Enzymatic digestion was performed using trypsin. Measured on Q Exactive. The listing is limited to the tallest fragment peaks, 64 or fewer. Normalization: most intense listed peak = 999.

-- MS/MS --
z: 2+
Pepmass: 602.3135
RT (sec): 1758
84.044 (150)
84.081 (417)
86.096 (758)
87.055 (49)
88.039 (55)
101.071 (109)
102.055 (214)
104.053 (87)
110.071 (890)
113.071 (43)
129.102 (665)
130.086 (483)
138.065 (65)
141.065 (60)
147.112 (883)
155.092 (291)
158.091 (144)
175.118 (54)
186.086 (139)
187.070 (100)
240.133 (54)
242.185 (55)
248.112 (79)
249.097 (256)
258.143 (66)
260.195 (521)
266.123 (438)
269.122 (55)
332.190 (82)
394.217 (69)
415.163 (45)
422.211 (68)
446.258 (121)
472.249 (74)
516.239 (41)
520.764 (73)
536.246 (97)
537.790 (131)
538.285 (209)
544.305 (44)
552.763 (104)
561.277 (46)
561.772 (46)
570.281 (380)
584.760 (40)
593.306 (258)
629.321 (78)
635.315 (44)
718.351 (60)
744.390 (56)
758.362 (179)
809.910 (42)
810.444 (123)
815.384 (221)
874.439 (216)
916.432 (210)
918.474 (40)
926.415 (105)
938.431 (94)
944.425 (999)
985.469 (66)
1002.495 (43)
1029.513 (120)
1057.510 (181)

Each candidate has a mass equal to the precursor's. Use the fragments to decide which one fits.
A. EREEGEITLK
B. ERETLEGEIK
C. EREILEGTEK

Which one? B, ERETLEGEIK.

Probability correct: 0.99
Fragment annotation: 84.044 [immonium E-H2O]; 84.081 [immonium K-NH3]; 86.096 [immonium L/I]; 102.055 [a1]; 129.102 [y1-H2O]; 130.086 [y1-NH3]; 147.112 [y1]; 187.070 [internal EG]; 242.185 [y2-H2O]; 260.195 [y2]; 269.122 [b2-NH3]; 446.258 [y4]; 516.239 [b4]; 537.790 [y9++]; 593.306 [prec-H2O++]; 629.321 [b5]; 758.362 [b6]; 815.384 [b7]; 916.432 [a8]; 918.474 [y8]; 926.415 [b8-H2O]; 944.425 [b8]; 1029.513 [a9]; 1057.510 [b9]